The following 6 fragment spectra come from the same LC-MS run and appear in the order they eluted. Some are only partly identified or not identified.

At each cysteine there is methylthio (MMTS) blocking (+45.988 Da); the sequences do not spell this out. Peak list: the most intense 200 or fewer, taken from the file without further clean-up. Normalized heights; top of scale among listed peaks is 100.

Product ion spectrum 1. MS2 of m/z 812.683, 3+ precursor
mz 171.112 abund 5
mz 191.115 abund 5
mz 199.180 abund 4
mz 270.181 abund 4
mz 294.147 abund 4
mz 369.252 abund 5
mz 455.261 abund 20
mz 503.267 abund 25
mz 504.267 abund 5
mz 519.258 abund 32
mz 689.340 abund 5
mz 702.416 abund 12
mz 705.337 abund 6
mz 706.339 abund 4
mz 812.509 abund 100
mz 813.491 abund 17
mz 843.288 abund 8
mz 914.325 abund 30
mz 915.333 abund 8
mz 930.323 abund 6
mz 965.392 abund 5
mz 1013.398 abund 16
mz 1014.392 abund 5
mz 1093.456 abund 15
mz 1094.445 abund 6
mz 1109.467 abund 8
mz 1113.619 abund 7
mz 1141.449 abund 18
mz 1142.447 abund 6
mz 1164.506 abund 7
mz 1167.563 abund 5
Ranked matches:
1) AEDGHDSMAVQIADSSDWPQM(ox)K at M+2 (0.90)
Elemental formula: C100H152N28O39S2
Bonds covered: 8 of 21
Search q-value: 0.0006
Protein: Diphosphomevalonate decarboxylase (MVD1, P32377)
Fragment ions:
171.112 → int. AV
294.147 → y2
455.261 → y4-CH4SO
519.258 → y4
705.337 → y5
706.339 → y5 M+1
843.288 → b8
914.325 → b9
915.333 → b9 M+1
1013.398 → b10
1109.467 → y9
1141.449 → b11
1142.447 → b11 M+1

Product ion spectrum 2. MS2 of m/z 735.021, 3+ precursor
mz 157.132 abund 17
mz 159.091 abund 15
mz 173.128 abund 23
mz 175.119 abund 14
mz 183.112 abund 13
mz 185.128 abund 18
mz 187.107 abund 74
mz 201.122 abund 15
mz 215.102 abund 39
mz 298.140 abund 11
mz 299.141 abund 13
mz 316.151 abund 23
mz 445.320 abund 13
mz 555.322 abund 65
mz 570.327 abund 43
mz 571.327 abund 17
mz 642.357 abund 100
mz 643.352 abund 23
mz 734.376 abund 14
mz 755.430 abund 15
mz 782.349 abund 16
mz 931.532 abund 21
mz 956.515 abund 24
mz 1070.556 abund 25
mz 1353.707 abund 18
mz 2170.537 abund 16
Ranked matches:
1) DVTMSSLDPWNSNISPSPVR at M+1 (0.90)
Elemental formula: C94H148N26O33S
Bonds covered: 7 of 19
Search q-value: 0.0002
Protein: Axial budding pattern protein 2 (AXL2, P38928)
Fragment ions:
159.091 → immonium W
173.128 → int. VT-CO
175.119 → y1
183.112 → int. VT-H2O
187.107 → a2
201.122 → int. VT
215.102 → b2
298.140 → b3-H2O
316.151 → b3
555.322 → y5
642.357 → y6
956.515 → y9
1070.556 → y10

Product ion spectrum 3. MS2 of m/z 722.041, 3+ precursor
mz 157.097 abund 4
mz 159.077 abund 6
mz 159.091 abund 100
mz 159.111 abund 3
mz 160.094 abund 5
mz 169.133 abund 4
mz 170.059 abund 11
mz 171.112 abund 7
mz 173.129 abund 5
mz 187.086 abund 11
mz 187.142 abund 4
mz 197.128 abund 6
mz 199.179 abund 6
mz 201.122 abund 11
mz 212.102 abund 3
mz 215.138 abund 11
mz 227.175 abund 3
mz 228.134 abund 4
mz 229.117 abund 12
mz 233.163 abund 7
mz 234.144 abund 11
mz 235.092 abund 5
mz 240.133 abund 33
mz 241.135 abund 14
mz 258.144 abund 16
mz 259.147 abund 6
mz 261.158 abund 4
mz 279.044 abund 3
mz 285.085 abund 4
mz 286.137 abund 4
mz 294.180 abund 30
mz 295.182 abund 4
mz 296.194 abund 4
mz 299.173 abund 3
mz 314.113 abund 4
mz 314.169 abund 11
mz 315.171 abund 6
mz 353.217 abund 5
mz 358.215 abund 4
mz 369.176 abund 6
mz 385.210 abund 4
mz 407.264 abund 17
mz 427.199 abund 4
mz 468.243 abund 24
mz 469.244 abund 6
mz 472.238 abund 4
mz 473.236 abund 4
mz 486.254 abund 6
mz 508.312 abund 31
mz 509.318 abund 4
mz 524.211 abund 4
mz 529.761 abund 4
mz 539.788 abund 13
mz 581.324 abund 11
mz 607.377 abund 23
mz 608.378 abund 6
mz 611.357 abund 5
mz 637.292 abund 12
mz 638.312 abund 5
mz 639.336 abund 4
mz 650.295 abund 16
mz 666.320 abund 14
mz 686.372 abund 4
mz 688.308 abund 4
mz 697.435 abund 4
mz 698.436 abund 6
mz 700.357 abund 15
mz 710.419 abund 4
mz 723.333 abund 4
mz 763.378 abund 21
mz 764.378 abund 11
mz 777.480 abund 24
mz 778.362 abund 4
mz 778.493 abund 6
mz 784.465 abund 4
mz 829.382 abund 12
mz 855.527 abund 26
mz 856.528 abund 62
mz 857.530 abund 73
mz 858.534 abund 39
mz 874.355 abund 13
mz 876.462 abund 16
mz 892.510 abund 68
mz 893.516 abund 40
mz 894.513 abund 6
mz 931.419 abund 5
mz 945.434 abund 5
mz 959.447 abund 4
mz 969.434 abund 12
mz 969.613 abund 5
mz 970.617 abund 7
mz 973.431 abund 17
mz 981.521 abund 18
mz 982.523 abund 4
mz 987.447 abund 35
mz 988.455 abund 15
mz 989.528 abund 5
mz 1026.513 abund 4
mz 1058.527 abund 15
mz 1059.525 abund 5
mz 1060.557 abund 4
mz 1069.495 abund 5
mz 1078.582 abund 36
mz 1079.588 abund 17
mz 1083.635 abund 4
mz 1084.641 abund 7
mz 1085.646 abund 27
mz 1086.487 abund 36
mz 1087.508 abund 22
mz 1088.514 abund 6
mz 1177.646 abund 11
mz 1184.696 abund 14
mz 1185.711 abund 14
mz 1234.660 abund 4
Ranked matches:
1) IGEQTHYTGVWN(deam)GLVTIFK (0.99)
Elemental formula: C101H150N24O29
Bonds covered: 12 of 18
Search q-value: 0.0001
Protein: Mitochondrial oxaloacetate transport protein (OAC1, P32332)
Fragment ions:
159.091 → immonium W
160.094 → immonium W M+1
171.112 → b2
240.133 → int. TGV-H2O
258.144 → int. TGV
259.147 → int. TGV M+1
286.137 → int. N(deam)GL
294.180 → y2
295.182 → y2 M+1
407.264 → y3
508.312 → y4
509.318 → y4 M+1
539.788 → y9²⁺
607.377 → y5
608.378 → y5 M+1
666.320 → b6
777.480 → y7
829.382 → b7
892.510 → y8
893.516 → y8 M+1
894.513 → y8 M+2
959.447 → a9
969.434 → b9-H2O
987.447 → b9
988.455 → b9 M+1
1069.495 → b10-NH3
1078.582 → y9
1079.588 → y9 M+1
1177.646 → y10
1234.660 → y11

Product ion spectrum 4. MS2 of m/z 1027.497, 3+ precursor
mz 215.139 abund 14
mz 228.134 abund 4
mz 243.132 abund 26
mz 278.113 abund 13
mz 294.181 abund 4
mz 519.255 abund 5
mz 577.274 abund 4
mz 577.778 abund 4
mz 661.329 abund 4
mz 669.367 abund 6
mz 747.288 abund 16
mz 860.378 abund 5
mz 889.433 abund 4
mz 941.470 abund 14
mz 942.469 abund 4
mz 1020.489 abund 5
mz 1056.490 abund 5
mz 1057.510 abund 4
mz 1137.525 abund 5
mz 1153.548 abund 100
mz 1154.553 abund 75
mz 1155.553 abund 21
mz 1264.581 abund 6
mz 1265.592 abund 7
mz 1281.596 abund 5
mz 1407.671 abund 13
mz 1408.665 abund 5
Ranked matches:
1) ELVSGSSTQFTGNVYNLQPDGNTFDIFK at M+2 (0.90)
Elemental formula: C137H204N34O47
Bonds covered: 10 of 27
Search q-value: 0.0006
Protein: Biotin--protein ligase (BPL1, P48445)
Fragment ions:
215.139 → a2
228.134 → int. NL
243.132 → b2
278.113 → int. YN
294.181 → y2
519.255 → int. YNLQ
577.274 → y10²⁺
577.778 → y10²⁺ M+1
669.367 → y5
889.433 → b9
941.470 → y8
942.469 → y8 M+1
1056.490 → y9
1137.525 → b11
1153.548 → y10
1154.553 → y10 M+1
1155.553 → y10 M+2
1264.581 → y11-NH3
1265.592 → y11-NH3 M+1
1281.596 → y11
1407.671 → b14
1408.665 → b14 M+1

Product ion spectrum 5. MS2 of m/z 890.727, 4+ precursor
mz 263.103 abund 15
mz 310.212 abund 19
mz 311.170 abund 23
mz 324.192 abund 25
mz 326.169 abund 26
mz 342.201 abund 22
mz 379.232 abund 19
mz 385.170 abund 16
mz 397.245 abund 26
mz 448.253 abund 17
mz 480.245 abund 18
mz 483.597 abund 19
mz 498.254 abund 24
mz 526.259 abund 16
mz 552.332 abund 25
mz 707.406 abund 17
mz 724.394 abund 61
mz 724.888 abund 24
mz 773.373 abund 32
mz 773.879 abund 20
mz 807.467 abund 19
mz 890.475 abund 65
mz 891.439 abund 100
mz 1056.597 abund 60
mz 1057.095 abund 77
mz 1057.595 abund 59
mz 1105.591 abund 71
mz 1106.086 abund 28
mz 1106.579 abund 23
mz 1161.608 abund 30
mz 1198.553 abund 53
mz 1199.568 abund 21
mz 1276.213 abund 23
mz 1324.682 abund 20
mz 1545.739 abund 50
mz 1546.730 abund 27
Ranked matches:
1) EVLSSPVLSPNVQPLDILIPHLPSTSLTRNS(ph)R (0.15)
2) EVLSSPVLSPNVQPLDILIPHLPSTS(ph)LTRNSR (0.15)
3) EVLSSPVLSPNVQPLDILIPHLPS(ph)TSLTRNSR (0.15)
4) none of these (0.55)
Fragment ions for the first candidate:
310.212 → int. PVL
311.170 → int. PNV
324.192 → b3-H2O
326.169 → int. PLD
342.201 → b3
397.245 → int. SPVL
498.254 → b5-H2O
552.332 → int. PLDIL
724.394 → y13-H3PO4²⁺
773.373 → y13²⁺
773.879 → y13²⁺ M+1
807.467 → b8-H2O
1056.597 → y19-H3PO4²⁺
1057.095 → y19-H3PO4²⁺ M+1
1057.595 → y19-H3PO4²⁺ M+2
1105.591 → y19²⁺
1106.086 → y19²⁺ M+1
1106.579 → y19²⁺ M+2
1198.553 → y10
1324.682 → y23²⁺
1545.739 → y13
1546.730 → y13 M+1

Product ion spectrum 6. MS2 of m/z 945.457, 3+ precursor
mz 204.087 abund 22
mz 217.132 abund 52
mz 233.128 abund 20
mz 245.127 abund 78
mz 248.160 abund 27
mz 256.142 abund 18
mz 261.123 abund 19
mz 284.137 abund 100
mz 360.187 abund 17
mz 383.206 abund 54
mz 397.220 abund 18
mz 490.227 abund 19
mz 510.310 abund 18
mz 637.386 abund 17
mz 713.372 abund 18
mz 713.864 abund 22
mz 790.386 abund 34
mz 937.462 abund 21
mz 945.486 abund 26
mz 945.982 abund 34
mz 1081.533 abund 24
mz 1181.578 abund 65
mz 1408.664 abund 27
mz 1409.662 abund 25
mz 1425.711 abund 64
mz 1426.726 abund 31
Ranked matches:
1) FPYPWVFLN(deam)DEPFTEEFKEAVTK (0.55)
2) none of these (0.45)
Fragment ions:
217.132 → a2
245.127 → b2
248.160 → y2
383.206 → int. PWV
713.372 → y12²⁺
790.386 → b6
937.462 → b7
1181.578 → y10
1425.711 → y12
1426.726 → y12 M+1

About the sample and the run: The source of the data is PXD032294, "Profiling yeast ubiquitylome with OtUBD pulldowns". The sample was taken from Saccharomyces cerevisiae. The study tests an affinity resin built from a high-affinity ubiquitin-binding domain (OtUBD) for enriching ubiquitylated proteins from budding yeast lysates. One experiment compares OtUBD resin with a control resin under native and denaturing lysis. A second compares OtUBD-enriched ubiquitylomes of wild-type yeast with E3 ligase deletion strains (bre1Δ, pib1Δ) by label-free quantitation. Proteins were subjected to digestion with trypsin. Acquisition instrument: Q Exactive.